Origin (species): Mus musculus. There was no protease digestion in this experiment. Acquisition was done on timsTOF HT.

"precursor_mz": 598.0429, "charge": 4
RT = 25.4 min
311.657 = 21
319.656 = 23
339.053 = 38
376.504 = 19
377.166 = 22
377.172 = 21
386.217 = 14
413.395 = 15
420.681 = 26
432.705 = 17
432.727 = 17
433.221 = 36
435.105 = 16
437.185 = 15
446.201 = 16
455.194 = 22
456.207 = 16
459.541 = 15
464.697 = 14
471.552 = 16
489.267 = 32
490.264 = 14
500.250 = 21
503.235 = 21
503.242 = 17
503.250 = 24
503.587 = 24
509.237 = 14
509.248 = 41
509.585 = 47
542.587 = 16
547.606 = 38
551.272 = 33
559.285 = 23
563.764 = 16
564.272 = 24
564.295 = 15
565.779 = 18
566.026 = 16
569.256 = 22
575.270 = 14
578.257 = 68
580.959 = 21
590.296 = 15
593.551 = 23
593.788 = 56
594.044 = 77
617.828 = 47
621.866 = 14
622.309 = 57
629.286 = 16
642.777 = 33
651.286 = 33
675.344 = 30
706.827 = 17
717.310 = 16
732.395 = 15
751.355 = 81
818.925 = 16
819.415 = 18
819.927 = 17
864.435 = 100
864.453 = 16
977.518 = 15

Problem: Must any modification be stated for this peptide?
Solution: Yes, it carries acetylation on the N-terminus.

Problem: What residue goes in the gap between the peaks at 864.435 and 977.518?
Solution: They sit 113.083 apart, and that matches leucine or isoleucine (L/I) (residue mass 113.084).

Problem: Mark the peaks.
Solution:
622.31 → y4
311.66 → y4^2
751.36 → y5 +E
864.44 → y6 +L
432.73 → y6^2
977.52 → y7 +L
489.27 → y7^2
617.83 → y9^2 +EK
675.34 → y10^2 +D
818.93 → y13^2 +SSL
551.27 → b4
319.66 → b5^2 +S
377.17 → b6^2 +D
420.68 → b7^2 +S
578.26 → b10^2 +SLD
642.78 → b11^2 +E
706.83 → b12^2 +K
471.55 → b12^3
509.25 → b13^3 +L
455.19 → b8-18^2
569.26 → b10-18^2
386.22 → a3
593.55 → parent-18^4
593.79 → parent-17^4
509.59 → b13^3 M+1
594.04 → parent-17^4 M+1

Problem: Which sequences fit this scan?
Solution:
- (+42.01)-SQRHSDSSLDEKLLEYRFH [confident]

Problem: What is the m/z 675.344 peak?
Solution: m/z 675.344 is identified as y10^2, representing the last 10 residues (DEKLLEYRFH), charge 2+.

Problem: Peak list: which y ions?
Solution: y4, y5, y6, y7, y9, y10 and y13.

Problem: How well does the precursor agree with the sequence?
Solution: A theoretical m/z of 598.0437 puts the error at -1.4 ppm.

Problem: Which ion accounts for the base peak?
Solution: m/z 864.435 is due to y6, that is, the last 6 residues (LEYRFH), charge 1+.